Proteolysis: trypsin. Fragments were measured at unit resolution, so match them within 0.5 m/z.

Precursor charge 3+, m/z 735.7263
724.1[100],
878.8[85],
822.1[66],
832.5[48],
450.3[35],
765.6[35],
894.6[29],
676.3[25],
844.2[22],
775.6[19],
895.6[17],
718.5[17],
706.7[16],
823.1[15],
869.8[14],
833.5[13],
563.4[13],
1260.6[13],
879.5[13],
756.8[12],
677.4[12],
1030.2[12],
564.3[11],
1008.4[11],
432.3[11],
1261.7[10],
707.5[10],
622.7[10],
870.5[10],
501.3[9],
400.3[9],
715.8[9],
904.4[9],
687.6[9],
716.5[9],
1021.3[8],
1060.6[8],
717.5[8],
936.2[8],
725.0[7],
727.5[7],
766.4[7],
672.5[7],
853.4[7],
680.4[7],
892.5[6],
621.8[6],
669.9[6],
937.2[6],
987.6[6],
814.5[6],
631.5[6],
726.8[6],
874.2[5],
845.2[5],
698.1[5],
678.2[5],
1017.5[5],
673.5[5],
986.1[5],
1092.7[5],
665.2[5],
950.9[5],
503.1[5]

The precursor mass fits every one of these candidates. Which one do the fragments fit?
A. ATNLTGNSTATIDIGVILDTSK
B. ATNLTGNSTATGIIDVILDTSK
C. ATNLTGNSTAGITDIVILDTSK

A fits best.

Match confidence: 99%
Annotated peaks:
400.3 b4
432.3 y4-H2O
450.3 y4
501.3 b5
563.4 y5
672.5 b7
676.3 y6
677.4 y6 13C
687.6 b14^2
715.8 b15^2 or y14-NH3^2
724.1 y14^2
765.6 b16^2
775.6 y7
814.5 y8-H2O
822.1 b17^2
832.5 y8
833.5 y8 13C
844.2 y17-H2O^2
869.8 b18-H2O^2
878.8 b18^2
894.6 y18-H2O^2
936.2 b19^2
1030.2 b21^2
1060.6 y10
1260.6 b13
1261.7 b13 13C